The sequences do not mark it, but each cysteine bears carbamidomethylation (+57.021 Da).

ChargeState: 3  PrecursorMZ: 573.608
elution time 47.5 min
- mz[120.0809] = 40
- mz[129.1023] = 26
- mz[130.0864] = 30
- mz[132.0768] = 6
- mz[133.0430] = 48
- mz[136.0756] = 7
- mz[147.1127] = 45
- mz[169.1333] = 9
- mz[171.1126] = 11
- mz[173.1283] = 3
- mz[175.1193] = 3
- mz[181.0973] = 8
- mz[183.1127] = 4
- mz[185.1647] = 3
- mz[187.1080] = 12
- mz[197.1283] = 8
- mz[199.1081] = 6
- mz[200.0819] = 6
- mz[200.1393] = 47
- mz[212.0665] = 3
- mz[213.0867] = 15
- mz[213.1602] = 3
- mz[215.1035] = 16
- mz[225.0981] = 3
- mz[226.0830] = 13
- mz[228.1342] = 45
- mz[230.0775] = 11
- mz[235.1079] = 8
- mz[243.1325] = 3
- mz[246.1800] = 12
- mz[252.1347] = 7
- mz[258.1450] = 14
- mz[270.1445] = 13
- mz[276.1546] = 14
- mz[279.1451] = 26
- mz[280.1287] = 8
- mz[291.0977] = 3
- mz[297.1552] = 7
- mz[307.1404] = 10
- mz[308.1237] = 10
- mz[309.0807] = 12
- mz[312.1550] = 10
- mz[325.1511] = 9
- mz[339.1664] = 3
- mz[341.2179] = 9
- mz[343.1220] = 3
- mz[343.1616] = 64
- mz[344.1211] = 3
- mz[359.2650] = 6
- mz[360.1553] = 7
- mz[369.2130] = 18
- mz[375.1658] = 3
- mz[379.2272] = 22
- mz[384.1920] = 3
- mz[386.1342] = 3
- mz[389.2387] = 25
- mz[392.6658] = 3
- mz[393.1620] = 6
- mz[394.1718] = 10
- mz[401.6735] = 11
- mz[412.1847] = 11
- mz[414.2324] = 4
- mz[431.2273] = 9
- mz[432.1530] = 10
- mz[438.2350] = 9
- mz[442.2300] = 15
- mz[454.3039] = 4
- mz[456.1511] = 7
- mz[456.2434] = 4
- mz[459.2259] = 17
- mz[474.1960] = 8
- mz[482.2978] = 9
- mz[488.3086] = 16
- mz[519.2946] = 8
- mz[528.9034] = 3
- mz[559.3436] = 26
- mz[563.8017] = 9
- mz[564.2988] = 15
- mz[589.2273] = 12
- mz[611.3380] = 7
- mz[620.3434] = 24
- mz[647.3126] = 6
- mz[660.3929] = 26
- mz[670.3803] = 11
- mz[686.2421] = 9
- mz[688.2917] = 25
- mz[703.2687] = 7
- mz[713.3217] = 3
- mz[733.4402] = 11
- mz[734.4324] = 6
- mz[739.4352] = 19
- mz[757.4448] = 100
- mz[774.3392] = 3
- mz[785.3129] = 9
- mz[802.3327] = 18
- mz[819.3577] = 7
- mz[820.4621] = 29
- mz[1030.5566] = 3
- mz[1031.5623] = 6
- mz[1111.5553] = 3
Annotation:
147.1127: y1 +K
276.1546: y2 +E
389.2387: y3 +L
488.3086: y4 +V
559.3436: y5 +A
660.3929: y6 +T
757.4448: y7 +P
379.2272: y7²⁺
197.1283: b2 +VP
312.1550: b3 +D
459.2259: b4 +F
688.2917: b6 +ND
802.3327: b7 +N
129.1023: y1-H2O
130.0864: y1-NH3
258.1450: y2-H2O
739.4352: y7-H2O
785.3129: b7-NH3
169.1333: a2
431.2273: a4
774.3392: a7
252.1347: int(PTA-H2O)
270.1445: int(PTA)
344.1211: int(NDN)
360.1553: int(PDF)
369.2130: int(PTAV)
474.1960: int(PDFN)
482.2978: int(PTAVL)
589.2273: int(PDFND)
611.3380: int(PTAVLE)
703.2687: int(PDFNDN)
120.0809: imm F
133.0430: imm C(cam)
Match: VPDFNDNCPTAVLEK
Confidence: 99%
Modifications: only the fixed ones
Elemental formula: C74H115N19O26S
Monoisotopic mass: 1717.7981 Da
Bond coverage: 12 of 14
Residues whose order the peaks leave open: V1-P2, N5-D6

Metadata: organism=Homo sapiens. Experimental condition: material: serum antibodies; extract: desmoglein affinity-purified (bound) fraction; method: LC-MS/MS, Q Exactive Plus. Proteins were proteolysed with trypsin. The fragmentation method was HCD.